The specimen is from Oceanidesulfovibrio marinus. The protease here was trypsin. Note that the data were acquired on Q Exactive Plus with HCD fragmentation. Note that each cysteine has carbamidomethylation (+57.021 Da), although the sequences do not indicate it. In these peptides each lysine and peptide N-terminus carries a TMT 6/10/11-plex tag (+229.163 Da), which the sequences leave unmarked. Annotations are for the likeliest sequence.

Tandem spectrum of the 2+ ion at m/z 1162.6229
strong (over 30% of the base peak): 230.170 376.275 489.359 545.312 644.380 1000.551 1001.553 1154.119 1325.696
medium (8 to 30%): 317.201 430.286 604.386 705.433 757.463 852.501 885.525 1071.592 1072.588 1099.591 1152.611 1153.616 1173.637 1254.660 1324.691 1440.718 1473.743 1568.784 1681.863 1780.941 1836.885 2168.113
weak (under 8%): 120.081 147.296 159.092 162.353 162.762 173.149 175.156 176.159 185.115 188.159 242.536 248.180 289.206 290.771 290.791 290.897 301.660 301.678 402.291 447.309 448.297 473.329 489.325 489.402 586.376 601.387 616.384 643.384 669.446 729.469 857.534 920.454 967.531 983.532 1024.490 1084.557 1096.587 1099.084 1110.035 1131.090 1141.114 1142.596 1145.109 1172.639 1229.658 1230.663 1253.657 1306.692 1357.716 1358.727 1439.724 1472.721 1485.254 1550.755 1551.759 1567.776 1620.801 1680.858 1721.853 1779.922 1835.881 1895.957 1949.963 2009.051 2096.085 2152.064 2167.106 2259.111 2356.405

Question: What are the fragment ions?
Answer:
| m/z | ion |
|---|---|
| 120.081 | F immonium |
| 230.170 | whole tag |
| 289.206 | a1 |
| 317.201 | b1 |
| 376.275 | y1 |
| 402.291 | a2 |
| 430.286 | b2 |
| 489.359 | y2 |
| 545.312 | b3 |
| 586.376 | y3-H2O |
| 604.386 | y3 |
| 616.384 | a4 |
| 644.380 | b4 |
| 705.433 | y4 |
| 729.469 | a5 |
| 757.463 | b5 |
| 852.501 | y5 |
| 857.534 | a6 |
| 885.525 | b6 |
| 967.531 | y6 |
| 983.532 | b7-NH3 |
| 1000.551 | b7 |
| 1001.553 | b7 iso1 |
| 1071.592 | b8 |
| 1152.611 | y8 |
| 1153.616 | precursor-H2O^2+ |
| 1154.119 | precursor-H2O^2+ iso1 |
| 1172.639 | b9 |
| 1173.637 | b9 iso1 |
| 1229.658 | b10 |
| 1253.657 | y9 |
| 1306.692 | y10-H2O |
| 1324.691 | y10 |
| 1357.716 | b11 |
| 1358.727 | b11 iso1 |
| 1439.724 | y11 |
| 1440.718 | y11 iso1 |
| 1550.755 | y12-NH3 |
| 1551.759 | y12-NH3 iso1 |
| 1567.776 | y12 |
| 1680.858 | y13 |
| 1779.922 | y14 |
| 1835.881 | b15 |

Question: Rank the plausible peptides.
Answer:
* SLDVLQDATGQDFTDLK - 99%

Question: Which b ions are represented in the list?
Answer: b1, b2, b3, b4, b5, b6, b7, b8, b9, b10, b11 and b15.

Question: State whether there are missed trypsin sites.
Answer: No missed cleavages.

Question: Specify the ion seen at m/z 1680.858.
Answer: m/z 1680.858 represents y13, namely the last 13 residues (LQDATGQDFTDLK), charge 1+.